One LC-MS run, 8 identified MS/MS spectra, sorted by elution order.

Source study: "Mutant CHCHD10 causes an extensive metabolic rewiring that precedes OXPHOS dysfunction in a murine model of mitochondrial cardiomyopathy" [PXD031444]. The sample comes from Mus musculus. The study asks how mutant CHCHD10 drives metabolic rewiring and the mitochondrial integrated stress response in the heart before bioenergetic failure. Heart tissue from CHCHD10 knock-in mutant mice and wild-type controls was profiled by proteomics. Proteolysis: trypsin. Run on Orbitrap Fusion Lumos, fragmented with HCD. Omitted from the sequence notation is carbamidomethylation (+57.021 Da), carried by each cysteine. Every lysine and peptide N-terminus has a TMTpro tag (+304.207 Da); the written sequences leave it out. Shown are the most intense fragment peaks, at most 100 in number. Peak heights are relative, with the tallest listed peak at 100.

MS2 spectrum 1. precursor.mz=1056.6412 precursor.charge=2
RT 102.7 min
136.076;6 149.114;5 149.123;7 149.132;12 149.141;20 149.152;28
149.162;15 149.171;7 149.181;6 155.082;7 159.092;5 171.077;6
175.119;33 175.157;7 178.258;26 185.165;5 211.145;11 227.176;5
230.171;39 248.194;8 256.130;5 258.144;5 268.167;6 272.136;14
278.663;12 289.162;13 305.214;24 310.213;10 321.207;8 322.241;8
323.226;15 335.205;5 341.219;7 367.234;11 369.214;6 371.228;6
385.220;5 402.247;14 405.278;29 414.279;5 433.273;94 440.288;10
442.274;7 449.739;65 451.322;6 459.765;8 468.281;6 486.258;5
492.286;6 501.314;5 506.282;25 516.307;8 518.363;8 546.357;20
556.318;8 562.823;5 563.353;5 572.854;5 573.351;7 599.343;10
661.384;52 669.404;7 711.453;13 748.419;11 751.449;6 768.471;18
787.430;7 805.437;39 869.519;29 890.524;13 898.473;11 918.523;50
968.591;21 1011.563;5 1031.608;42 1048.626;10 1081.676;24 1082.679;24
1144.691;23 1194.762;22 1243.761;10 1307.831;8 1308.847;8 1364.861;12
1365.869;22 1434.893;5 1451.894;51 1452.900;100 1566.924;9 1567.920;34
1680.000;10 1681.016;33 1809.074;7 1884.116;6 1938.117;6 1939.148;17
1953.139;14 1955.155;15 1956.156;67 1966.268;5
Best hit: QLDSGLLLVTGPLVINR (99%)
Precursor mass error: +1.9 ppm
Neutral mass: 2111.268 Da
Residues the ladder does not order: P12-L13
Peak identities: 155.082 -> internal GP, 175.119 -> y1, 211.145 -> internal PL, 227.176 -> internal LL, 256.130 -> internal TGP, 258.144 -> internal SGL, 268.167 -> internal GPL, 272.136 -> y2-NH3, 289.162 -> y2, 305.214 -> tag ion, 310.213 -> internal PLV, 367.234 -> internal GPLV, 369.214 -> internal TGPL, 371.228 -> internal SGLL, 385.220 -> y3-NH3, 402.247 -> y3, 405.278 -> a1, 433.273 -> b1, 440.288 -> internal LVIN, 501.314 -> y4, 518.363 -> a2, 546.357 -> b2, 661.384 -> b3, 711.453 -> y6, 748.419 -> b4, 751.449 -> y7-NH3, 768.471 -> y7, 787.430 -> b5-H2O, 805.437 -> b5, 869.519 -> y8, 890.524 -> a6, 918.523 -> b6, 968.591 -> y9, 1031.608 -> b7, 1081.676 -> y10, 1082.679 -> y10 isotope, 1144.691 -> b8, 1194.762 -> y11, 1243.761 -> b9, 1307.831 -> y12, 1364.861 -> y13, 1451.894 -> y14, 1566.924 -> y15, 1680.000 -> y16

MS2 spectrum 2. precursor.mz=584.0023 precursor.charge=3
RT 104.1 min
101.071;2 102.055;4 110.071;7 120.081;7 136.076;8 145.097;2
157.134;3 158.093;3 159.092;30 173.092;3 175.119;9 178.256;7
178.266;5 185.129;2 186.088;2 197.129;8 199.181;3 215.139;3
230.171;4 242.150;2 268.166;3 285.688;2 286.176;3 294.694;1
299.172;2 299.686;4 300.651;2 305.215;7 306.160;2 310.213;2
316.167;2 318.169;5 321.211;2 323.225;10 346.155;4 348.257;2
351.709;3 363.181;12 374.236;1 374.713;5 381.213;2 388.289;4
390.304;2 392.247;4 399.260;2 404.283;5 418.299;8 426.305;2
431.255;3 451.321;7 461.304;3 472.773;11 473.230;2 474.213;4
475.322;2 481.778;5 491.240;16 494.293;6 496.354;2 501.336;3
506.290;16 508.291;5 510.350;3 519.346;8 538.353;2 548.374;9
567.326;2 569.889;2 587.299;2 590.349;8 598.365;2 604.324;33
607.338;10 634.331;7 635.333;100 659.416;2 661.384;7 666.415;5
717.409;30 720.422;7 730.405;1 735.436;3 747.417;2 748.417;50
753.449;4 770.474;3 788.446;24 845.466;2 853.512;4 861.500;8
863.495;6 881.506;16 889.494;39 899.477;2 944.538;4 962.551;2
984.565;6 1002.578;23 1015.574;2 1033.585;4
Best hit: SNEILTAIIQGMR (99%)
Precursor mass error: +4.1 ppm
Neutral mass: 1748.985 Da
Residues the ladder does not order: none
Peak identities: 101.071 -> imm Q, 102.055 -> imm E, 145.097 -> internal TA-CO, 157.134 -> internal AI-CO, 158.093 -> y1-NH3, 173.092 -> internal TA, 175.119 -> y1, 185.129 -> internal AI, 186.088 -> internal QG, 197.129 -> internal LT-H2O, 215.139 -> internal LT, 242.150 -> internal IQ, 268.166 -> internal LTA-H2O, 286.176 -> internal LTA, 299.172 -> internal IQG, 305.215 -> tag ion, 306.160 -> y2, 346.155 -> y3-NH3, 363.181 -> y3, 392.247 -> b1, 399.260 -> internal ILTA, 473.230 -> y4-H2O, 474.213 -> y4-NH3, 491.240 -> y4, 506.290 -> b2, 587.299 -> y5-NH3, 604.324 -> y5, 607.338 -> a3, 635.333 -> b3, 717.409 -> y6, 720.422 -> a4, 730.405 -> b4-H2O, 748.417 -> b4, 788.446 -> y7, 861.500 -> b5, 889.494 -> y8, 944.538 -> b6-H2O, 962.551 -> b6, 984.565 -> y9-H2O, 1002.578 -> y9, 1015.574 -> b7-H2O, 1033.585 -> b7

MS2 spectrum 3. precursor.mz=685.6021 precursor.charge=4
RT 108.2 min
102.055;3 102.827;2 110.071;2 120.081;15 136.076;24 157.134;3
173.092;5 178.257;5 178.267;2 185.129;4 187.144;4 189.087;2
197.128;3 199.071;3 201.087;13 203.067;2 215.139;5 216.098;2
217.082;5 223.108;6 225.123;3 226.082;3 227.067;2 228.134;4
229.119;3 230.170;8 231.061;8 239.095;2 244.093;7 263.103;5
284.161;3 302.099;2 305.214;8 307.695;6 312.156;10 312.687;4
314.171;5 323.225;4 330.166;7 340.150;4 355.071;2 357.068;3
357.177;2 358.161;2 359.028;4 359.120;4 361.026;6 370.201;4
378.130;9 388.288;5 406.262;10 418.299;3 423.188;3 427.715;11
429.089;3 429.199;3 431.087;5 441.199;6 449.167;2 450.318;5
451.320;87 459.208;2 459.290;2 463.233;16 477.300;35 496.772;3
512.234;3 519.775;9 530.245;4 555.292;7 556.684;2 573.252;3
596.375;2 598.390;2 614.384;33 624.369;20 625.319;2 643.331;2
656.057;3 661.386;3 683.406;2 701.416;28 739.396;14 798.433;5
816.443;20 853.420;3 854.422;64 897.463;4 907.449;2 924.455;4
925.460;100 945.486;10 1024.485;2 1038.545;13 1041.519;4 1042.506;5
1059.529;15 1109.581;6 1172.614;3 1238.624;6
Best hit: TAFDDAIAELDTLNEDSYK (99%)
Precursor mass error: +0.3 ppm
Neutral mass: 2738.379 Da
Residues the ladder does not order: L10-T12
Peak identities: 102.055 -> imm E, 120.081 -> imm F, 136.076 -> imm Y, 157.134 -> internal AI-CO, 173.092 -> internal AE-CO, 185.129 -> internal AI, 187.144 -> internal TL-CO, 189.087 -> internal DT-CO, 197.128 -> internal TL-H2O, 199.071 -> internal DT-H2O, 201.087 -> internal AE, 203.067 -> internal DS, 215.139 -> internal TL, 216.098 -> internal NE-CO, 217.082 -> internal DT, 226.082 -> internal NE-H2O, 228.134 -> internal LN, 229.119 -> internal LD, 231.061 -> internal DD, 244.093 -> internal NE, 263.103 -> internal FD, 302.099 -> internal DDA, 305.214 -> tag ion, 307.695 -> y2²⁺, 312.156 -> internal LDT-H2O, 314.171 -> internal IAE, 330.166 -> internal LDT, 340.150 -> internal ELD-H2O, 357.177 -> internal LNE, 358.161 -> internal ELD, 359.120 -> internal NED, 378.130 -> internal FDD, 406.262 -> b1, 429.199 -> internal AELD, 449.167 -> internal AFDD, 451.320 -> y1, 459.208 -> internal ELDT, 459.290 -> b2-H2O, 477.300 -> b2, 596.375 -> a3, 614.384 -> y2, 624.369 -> b3, 683.406 -> y3-H2O, 701.416 -> y3, 739.396 -> b4, 798.433 -> y4-H2O, 816.443 -> y4, 854.422 -> b5, 897.463 -> a6, 907.449 -> b6-H2O, 925.460 -> b6, 945.486 -> y5, 1038.545 -> b7, 1041.519 -> y6-H2O, 1042.506 -> y6-NH3, 1059.529 -> y6, 1109.581 -> b8, 1172.614 -> y7, 1238.624 -> b9

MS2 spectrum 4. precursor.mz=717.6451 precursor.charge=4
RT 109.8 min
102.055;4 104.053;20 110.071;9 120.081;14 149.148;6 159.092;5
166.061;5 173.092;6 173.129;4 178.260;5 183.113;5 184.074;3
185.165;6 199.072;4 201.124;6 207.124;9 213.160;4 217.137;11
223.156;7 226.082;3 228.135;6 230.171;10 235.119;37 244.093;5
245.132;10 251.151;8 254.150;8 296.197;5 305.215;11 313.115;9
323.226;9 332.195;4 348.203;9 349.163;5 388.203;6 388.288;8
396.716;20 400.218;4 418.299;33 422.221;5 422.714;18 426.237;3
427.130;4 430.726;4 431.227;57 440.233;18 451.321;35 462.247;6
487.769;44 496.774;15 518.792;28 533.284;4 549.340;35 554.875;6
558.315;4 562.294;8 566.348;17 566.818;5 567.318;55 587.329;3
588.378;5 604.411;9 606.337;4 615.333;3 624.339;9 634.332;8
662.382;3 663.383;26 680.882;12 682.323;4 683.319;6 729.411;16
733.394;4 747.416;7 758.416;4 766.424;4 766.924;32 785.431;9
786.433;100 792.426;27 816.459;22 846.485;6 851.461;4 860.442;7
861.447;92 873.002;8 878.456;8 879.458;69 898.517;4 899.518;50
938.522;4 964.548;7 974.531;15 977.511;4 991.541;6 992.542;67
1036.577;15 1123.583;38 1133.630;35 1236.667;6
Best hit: LMNESLMLVTALNPHIGYDK (99%)
Precursor mass error: -2.4 ppm
Neutral mass: 2866.551 Da
Residues the ladder does not order: T10-A11
Peak identities: 102.055 -> imm E, 104.053 -> imm M, 110.071 -> imm H, 173.092 -> internal TA, 173.129 -> internal SL-CO, 183.113 -> internal SL-H2O, 185.165 -> internal LV-CO, 201.124 -> internal SL, 207.124 -> internal PH-CO, 213.160 -> internal LV, 217.137 -> internal LM-CO, 223.156 -> internal HI-CO, 226.082 -> internal NE-H2O, 228.135 -> internal LN, 235.119 -> internal PH, 244.093 -> internal NE, 245.132 -> internal LM, 251.151 -> internal HI, 305.215 -> tag ion, 348.203 -> internal PHI, 349.163 -> internal NPH, 400.218 -> internal TALN, 418.299 -> b1, 451.321 -> y1, 462.247 -> internal LNPH, 518.792 -> y6²⁺, 549.340 -> b2, 558.315 -> y7-H2O²⁺, 566.348 -> y2, 567.318 -> y7²⁺, 615.333 -> y8-H2O²⁺, 624.339 -> y8²⁺, 663.383 -> b3, 680.882 -> y9²⁺, 683.319 -> internal PHIGYD, 729.411 -> y3, 758.416 -> y11-NH3²⁺, 766.924 -> y11²⁺, 786.433 -> y4, 792.426 -> b4, 816.459 -> y12²⁺, 851.461 -> a5, 861.447 -> b5-H2O, 873.002 -> y13²⁺, 879.458 -> b5, 899.518 -> y5, 938.522 -> y14²⁺, 964.548 -> a6, 974.531 -> b6-H2O, 992.542 -> b6, 1036.577 -> y6, 1123.583 -> b7, 1133.630 -> y7, 1236.667 -> b8

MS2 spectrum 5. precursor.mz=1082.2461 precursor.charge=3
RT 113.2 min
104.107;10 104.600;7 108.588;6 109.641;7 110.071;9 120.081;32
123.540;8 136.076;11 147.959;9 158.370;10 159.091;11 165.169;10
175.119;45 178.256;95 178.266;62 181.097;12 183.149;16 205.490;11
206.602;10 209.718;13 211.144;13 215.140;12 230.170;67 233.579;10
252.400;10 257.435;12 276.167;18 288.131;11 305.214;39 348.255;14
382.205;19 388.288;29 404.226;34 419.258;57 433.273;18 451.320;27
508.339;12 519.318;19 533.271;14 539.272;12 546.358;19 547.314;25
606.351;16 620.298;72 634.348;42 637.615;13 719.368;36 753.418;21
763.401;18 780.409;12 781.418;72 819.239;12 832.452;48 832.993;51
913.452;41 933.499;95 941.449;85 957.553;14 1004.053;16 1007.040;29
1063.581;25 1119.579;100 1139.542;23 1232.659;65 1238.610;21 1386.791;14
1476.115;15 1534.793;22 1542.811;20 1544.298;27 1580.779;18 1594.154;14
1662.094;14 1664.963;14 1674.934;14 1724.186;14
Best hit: NQSFCPTVNLDKLWTLVSEQTR (99%)
Precursor mass error: -1.3 ppm
Neutral mass: 3243.716 Da
Residues the ladder does not order: P6-T7, N9-D11
Peak identities: 120.081 -> imm F, 159.091 -> imm W, 175.119 -> y1, 215.140 -> internal TL, 276.167 -> y2, 305.214 -> tag ion, 404.226 -> y3, 419.258 -> b1, 519.318 -> a2, 533.271 -> y4, 547.314 -> b2, 606.351 -> a3, 620.298 -> y5, 634.348 -> b3, 719.368 -> y6, 753.418 -> a4, 763.401 -> b4-H2O, 781.418 -> b4, 832.452 -> y7, 832.993 -> y11²⁺, 913.452 -> a5, 933.499 -> y8, 941.449 -> b5, 1004.053 -> y14²⁺, 1007.040 -> b12²⁺, 1063.581 -> b13²⁺, 1119.579 -> y9, 1139.542 -> b7, 1232.659 -> y10, 1238.610 -> b8, 1580.779 -> b11, 1664.963 -> y11

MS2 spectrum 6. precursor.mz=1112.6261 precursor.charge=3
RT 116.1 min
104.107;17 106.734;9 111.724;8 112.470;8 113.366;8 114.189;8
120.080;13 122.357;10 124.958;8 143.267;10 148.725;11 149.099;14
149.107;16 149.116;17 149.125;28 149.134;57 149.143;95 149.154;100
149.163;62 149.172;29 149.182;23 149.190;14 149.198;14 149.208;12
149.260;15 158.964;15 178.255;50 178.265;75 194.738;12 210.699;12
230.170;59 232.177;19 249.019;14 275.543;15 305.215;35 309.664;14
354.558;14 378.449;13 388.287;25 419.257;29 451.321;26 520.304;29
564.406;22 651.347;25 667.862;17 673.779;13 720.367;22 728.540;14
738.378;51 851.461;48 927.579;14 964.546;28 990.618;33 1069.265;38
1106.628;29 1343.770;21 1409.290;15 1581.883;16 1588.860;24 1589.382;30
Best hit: NTMSLLAANNLLAGLRGEAMPSELKL (90%)
Precursor mass error: -1.1 ppm
Neutral mass: 3334.856 Da
Residues the ladder does not order: N9-M20, P21-L24, K25-L26
Peak identities: 305.215 -> tag ion, 419.257 -> b1, 520.304 -> b2, 564.406 -> y2, 651.347 -> b3, 720.367 -> b4-H2O, 738.378 -> b4, 851.461 -> b5, 964.546 -> b6, 990.618 -> y6, 1106.628 -> b8

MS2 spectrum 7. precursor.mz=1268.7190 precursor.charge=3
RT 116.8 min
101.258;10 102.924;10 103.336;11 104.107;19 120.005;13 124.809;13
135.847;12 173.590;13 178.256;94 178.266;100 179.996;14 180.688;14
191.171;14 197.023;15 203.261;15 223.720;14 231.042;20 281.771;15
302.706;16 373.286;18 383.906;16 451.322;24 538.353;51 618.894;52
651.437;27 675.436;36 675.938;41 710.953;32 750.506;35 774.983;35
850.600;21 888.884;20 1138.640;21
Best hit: KLVSEAIAAGIFNDLGSGSNIDLCVISK (90%)
Precursor mass error: +0.7 ppm
Neutral mass: 3803.135 Da
Residues the ladder does not order: K1-L2, V3-A6, A9-G10, I11-I21, D22-C24
Peak identities: 451.322 -> y1, 538.353 -> y2, 618.894 -> b6²⁺, 651.437 -> y3, 675.436 -> b7²⁺, 675.938 -> b7²⁺ isotope, 710.953 -> b8²⁺, 750.506 -> y4, 774.983 -> b10²⁺, 850.600 -> b2, 1138.640 -> y7

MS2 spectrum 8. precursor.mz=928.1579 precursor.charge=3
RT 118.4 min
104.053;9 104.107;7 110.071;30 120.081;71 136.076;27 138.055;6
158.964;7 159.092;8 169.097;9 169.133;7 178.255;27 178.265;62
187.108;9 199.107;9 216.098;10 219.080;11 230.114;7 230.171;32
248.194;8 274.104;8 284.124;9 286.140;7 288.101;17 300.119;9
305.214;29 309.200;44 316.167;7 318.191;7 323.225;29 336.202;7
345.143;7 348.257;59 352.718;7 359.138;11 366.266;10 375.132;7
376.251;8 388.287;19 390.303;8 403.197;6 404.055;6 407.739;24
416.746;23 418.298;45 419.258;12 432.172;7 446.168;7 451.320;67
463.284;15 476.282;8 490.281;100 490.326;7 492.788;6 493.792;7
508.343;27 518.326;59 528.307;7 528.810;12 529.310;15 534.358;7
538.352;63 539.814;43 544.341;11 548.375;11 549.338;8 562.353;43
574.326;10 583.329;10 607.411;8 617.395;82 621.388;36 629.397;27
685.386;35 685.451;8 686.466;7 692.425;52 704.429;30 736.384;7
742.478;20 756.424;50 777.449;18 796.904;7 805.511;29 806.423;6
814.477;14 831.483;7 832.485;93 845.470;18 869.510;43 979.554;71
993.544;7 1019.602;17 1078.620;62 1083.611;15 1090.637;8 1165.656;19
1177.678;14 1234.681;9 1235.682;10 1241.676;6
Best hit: NVVSQFVSSMSASADVLAM[Oxidation]SK (99%)
Precursor mass error: -0.7 ppm
Neutral mass: 2781.452 Da
Residues the ladder does not order: S9-A12, S13-A14, D15-V16
Peak identities: 104.053 -> imm M, 120.081 -> imm F, 230.114 -> internal ASA, 274.104 -> internal SAD, 286.140 -> internal ADV, 305.214 -> tag ion, 345.143 -> internal ASAD, 419.258 -> b1, 451.320 -> y1, 476.282 -> y6-NH3²⁺, 518.326 -> b2, 538.352 -> y2, 617.395 -> b3, 621.388 -> y3-CH4SO, 685.386 -> y3, 692.425 -> y4-CH4SO, 704.429 -> b4, 756.424 -> y4, 805.511 -> y5-CH4SO, 814.477 -> b5-H2O, 832.485 -> b5, 869.510 -> y5, 979.554 -> b6, 1019.602 -> y7-CH4SO, 1078.620 -> b7, 1083.611 -> y7, 1090.637 -> y8-CH4SO, 1165.656 -> b8, 1177.678 -> y9-CH4SO, 1234.681 -> b9-H2O, 1235.682 -> b9-H2O isotope, 1241.676 -> y9